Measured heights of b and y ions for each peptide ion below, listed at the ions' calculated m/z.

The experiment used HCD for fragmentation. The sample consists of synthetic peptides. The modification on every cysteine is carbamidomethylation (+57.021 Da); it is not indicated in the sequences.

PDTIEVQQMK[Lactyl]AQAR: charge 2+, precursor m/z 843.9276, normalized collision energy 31
1589.80   4.7 = y13, 1474.77   7.1 = y12, 1441.70   6.0 = b12, 1373.72   18.8 = y11, 1313.64   2.2 = b11,
1260.64   65.7 = y10, 1242.60   8.9 = b10, 1131.59   70.2 = y9, 1042.49   16.5 = b9, 1032.53   100.0 = y8,
911.45   3.1 = b8, 904.47   44.7 = y7, 783.39   11.7 = b7, 776.41   35.9 = y6, 657.32   1.3 = b11^2,
655.33   27.7 = b6, 645.37   40.8 = y5, 630.82   6.5 = y10^2, 556.26   46.9 = b5, 516.77   9.7 = y8^2,
445.25   49.1 = y4, 427.22   28.5 = b4, 374.21   22.2 = y3, 314.13   92.9 = b3, 246.16   23.9 = y2,
213.09   49.4 = b2, 175.12   79.6 = y1

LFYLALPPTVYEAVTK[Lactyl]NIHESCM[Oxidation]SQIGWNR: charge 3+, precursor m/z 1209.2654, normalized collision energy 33
608.34   47.2 = b5, 532.26   28.6 = y4, 424.22   100.0 = b3, 261.16   50.0 = b2, 175.12   54.9 = y1

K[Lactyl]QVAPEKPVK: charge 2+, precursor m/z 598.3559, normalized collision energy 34
1049.60   2.7 = b9, 995.59   12.5 = y9, 950.53   1.1 = b8, 867.53   92.5 = y8, 768.46   74.3 = y7,
725.38   2.6 = b6, 697.42   82.6 = y6, 600.37   3.8 = y5, 596.34   0.5 = b5, 525.30   3.6 = b9^2,
499.29   14.5 = b4, 498.30   0.8 = y9^2, 475.77   1.1 = b8^2, 471.33   26.5 = y4, 428.25   52.6 = b3,
427.24   1.8 = b7^2, 384.73   0.9 = y7^2, 349.22   2.1 = y6^2, 343.23   54.8 = y3, 329.18   100.0 = b2,
246.18   3.8 = y2, 147.11   25.5 = y1

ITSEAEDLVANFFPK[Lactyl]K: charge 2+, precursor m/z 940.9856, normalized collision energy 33
1767.88   0.9 = y15, 1666.83   4.6 = y14, 1579.80   1.5 = y13, 1450.76   7.9 = y12, 1379.72   9.8 = y11,
1290.62   1.5 = b12, 1250.68   11.9 = y10, 1135.65   8.4 = y9, 1022.57   18.2 = y8, 958.47   1.7 = b9,
923.50   31.0 = y7, 859.40   1.9 = b8, 852.46   12.5 = y6, 746.32   6.9 = b7, 738.42   6.2 = y5,
631.29   1.4 = b6, 591.35   21.9 = y4, 502.25   2.0 = b5, 444.28   100.0 = y3, 431.21   3.1 = b4,
347.23   10.3 = y2, 302.17   1.5 = b3, 215.14   10.9 = b2, 147.11   4.0 = y1

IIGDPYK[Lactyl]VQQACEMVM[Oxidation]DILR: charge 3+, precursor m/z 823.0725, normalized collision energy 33
1285.68   14.5 = b11, 1214.64   11.2 = b10, 1147.05   100.0 = b19^2, 1086.58   33.5 = b9, 1022.50   59.1 = y8,
958.52   93.5 = b8, 893.46   76.5 = y7, 859.46   70.2 = b7, 762.42   65.4 = y6, 663.35   72.4 = y5,
659.34   19.3 = b6, 643.34   5.8 = b11^2, 607.82   6.4 = b10^2, 516.31   35.2 = y4, 496.28   7.7 = b5,
479.77   6.3 = b8^2, 430.23   20.6 = b7^2, 401.29   44.4 = y3, 399.22   33.8 = b4, 288.20   37.2 = y2,
284.20   10.8 = b3, 227.18   56.5 = b2, 175.12   59.4 = y1

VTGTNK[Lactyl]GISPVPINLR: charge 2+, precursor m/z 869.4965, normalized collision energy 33
1537.87   3.7 = y14, 1480.85   1.6 = y13, 1379.80   10.6 = y12, 1265.76   21.4 = y11, 1065.64   100.0 = y10,
1008.62   25.1 = y9, 930.49   1.2 = b9, 895.54   96.7 = y8, 843.46   2.9 = b8, 808.50   67.2 = y7,
730.37   5.4 = b7, 711.45   3.7 = y6, 673.35   6.0 = b6, 612.38   64.1 = y5, 515.33   2.1 = y4,
473.24   10.8 = b5, 402.25   8.4 = y3, 359.19   1.4 = b4, 288.20   5.5 = y2, 258.14   3.8 = b3,
201.12   4.8 = b2, 175.12   11.0 = y1

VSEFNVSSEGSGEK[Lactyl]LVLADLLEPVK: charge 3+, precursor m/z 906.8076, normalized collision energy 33
1595.93   5.3 = y14, 1509.67   11.5 = b14, 1409.86   10.8 = y12, 1309.55   14.2 = b13, 1209.75   32.9 = y11,
1123.49   6.9 = b11, 1096.66   66.8 = y10, 1071.58   10.9 = y20^2, 1036.46   4.6 = b10, 997.59   87.2 = y9,
979.44   5.2 = b9, 953.48   12.8 = b18^2, 884.51   64.8 = y8, 861.42   5.3 = b16^2, 813.47   37.7 = y7,
763.36   7.6 = b7, 755.34   5.4 = b14^2, 698.44   20.1 = y6, 676.33   26.3 = b6, 585.36   14.8 = y5,
577.26   19.7 = b5, 472.28   47.8 = y4, 463.22   5.7 = b4, 343.23   100.0 = y3, 316.15   9.4 = b3,
246.18   9.8 = y2, 187.11   7.0 = b2, 147.11   30.1 = y1

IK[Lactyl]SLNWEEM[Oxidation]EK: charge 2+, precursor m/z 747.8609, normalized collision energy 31
1381.63   9.1 = y10, 1181.51   99.1 = y9, 1094.48   21.2 = y8, 1072.53   15.6 = b8, 981.40   37.9 = y7,
867.36   19.2 = y6, 814.45   9.1 = b6, 691.32   4.0 = y10^2, 681.28   28.7 = y5, 552.23   18.7 = y4,
536.77   1.9 = b8^2, 514.32   5.5 = b4, 423.19   3.7 = y3, 401.24   61.7 = b3, 341.14   22.6 = y5^2,
314.21   100.0 = b2, 276.16   12.6 = y2, 147.11   54.5 = y1

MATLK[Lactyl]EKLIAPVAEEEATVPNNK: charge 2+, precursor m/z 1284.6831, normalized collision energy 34
1696.92   1.9 = b15, 1581.81   4.0 = y15, 1468.73   13.7 = y14, 1397.69   14.9 = y13, 1201.57   2.3 = y11,
1001.49   2.2 = y9, 872.45   2.5 = y8, 743.40   5.4 = y7, 672.37   5.6 = y6, 571.32   8.8 = y5,
472.25   100.0 = y4, 375.20   4.8 = y3, 261.16   9.7 = y2, 147.11   2.5 = y1

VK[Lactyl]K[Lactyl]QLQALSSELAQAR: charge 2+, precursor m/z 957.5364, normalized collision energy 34
1614.88   47.3 = y14, 1414.76   62.3 = y13, 1286.71   75.0 = y12, 1173.62   100.0 = y11, 1045.56   93.9 = y10,
974.53   58.1 = y9, 940.55   12.0 = b7, 861.44   74.7 = y8, 774.41   23.6 = y7, 741.45   7.0 = b5,
687.38   7.4 = y6, 628.37   8.7 = b4, 558.34   26.1 = y5, 500.31   45.7 = b3, 445.25   19.3 = y4,
431.22   15.3 = y8^2, 374.21   13.6 = y3, 300.19   64.4 = b2, 246.16   12.2 = y2, 175.12   35.6 = y1

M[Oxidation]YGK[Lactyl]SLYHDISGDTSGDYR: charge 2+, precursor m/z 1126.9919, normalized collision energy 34
1685.74   8.2 = y15, 1598.71   4.4 = y14, 1555.67   2.4 = b13, 1485.62   19.1 = y13, 1322.56   33.0 = y12,
1185.50   32.2 = y11, 1183.51   2.9 = b9, 1070.47   25.4 = y10, 1053.47   4.2 = y18^2, 971.94   3.1 = y17^2,
958.40   9.0 = b17^2, 957.39   25.5 = y9, 870.36   7.9 = y8, 843.37   3.0 = y15^2, 813.34   2.1 = y7,
698.31   31.6 = y6, 661.78   5.5 = y12^2, 655.28   2.7 = b5, 597.26   4.8 = y5, 568.24   5.9 = b4,
510.23   3.2 = y4, 368.13   4.6 = b3, 338.18   100.0 = y2, 311.11   12.2 = b2, 175.12   17.7 = y1

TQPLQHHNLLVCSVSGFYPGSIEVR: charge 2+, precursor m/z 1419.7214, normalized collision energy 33
1997.02   33.3 = y18, 1882.97   25.5 = y17, 1771.89   20.5 = b16, 1769.89   33.9 = y16, 1656.81   43.4 = y15,
1557.74   86.9 = y14, 1397.71   18.9 = y13, 1310.67   17.5 = y12, 1305.17   100.0 = y23^2, 1211.61   45.9 = y11,
1182.64   30.9 = b10, 1136.07   15.0 = y20^2, 1124.57   21.0 = y10, 1069.55   37.2 = b9, 1067.55   20.3 = y9,
1067.54   20.3 = y19^2, 956.47   42.0 = b8, 920.48   45.1 = y8, 842.43   33.5 = b7, 814.42   19.4 = b14^2,
757.42   92.6 = y7, 705.37   24.1 = b6, 274.19   48.3 = y2, 230.11   45.4 = b2, 175.12   50.4 = y1

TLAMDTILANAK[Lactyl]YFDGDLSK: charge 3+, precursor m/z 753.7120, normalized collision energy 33
781.37   55.4 = y7, 519.28   23.2 = y5, 347.23   29.1 = y3, 286.18   35.4 = b3, 234.14   49.9 = y2,
215.14   100.0 = b2, 147.11   58.4 = y1